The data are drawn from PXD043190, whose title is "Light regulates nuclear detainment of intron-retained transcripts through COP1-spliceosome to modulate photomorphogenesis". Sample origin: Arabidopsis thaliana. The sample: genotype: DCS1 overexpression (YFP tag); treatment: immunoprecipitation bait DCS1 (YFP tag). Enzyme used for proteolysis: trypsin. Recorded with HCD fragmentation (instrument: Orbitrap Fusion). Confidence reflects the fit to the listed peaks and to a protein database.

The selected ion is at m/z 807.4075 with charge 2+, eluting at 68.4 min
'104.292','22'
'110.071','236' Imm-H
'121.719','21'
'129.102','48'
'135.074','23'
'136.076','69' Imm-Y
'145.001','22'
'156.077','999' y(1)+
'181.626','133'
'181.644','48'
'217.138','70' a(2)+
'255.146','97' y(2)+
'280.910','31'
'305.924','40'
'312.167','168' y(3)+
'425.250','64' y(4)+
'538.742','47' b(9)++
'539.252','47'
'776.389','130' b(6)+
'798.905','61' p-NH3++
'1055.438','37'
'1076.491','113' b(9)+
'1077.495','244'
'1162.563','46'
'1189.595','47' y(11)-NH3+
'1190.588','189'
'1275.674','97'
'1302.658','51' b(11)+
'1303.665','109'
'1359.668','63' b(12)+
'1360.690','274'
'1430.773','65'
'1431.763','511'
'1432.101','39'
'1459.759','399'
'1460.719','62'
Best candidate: MIYRPDNGEILGVH (0.90)
PTMs: none; Elemental formula: C71H112N20O21S; Theoretical neutral mass: 1612.8032 Da; Share of listed intensity explained: 47%; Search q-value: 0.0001; Order taken from the database: M1-D6, N7-E9